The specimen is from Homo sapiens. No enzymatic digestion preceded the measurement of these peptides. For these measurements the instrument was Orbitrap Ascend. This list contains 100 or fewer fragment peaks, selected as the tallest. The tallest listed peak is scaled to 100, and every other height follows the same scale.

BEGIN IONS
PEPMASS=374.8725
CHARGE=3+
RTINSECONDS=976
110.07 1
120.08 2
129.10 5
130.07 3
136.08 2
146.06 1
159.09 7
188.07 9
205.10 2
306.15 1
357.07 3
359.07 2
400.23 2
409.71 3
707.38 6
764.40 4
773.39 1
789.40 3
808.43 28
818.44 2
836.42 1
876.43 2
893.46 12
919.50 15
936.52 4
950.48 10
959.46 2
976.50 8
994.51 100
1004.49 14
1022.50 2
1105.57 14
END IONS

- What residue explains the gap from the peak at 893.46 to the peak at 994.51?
  Subtraction gives 101.05, which matches the residue mass of threonine (T) (101.05).

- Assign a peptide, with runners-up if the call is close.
  - KTSSRRTTW - 99%

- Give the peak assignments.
  205.10 y1, 306.15 y2, 400.23 b7-H2O^2+, 789.40 y6-NH3, 876.43 y7-NH3, 893.46 y7, 976.50 y8-H2O, 994.51 y8

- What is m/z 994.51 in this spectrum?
  The peak at m/z 994.51 is the ion y8, which here means the last 8 residues (TSSRRTTW), charge 1+.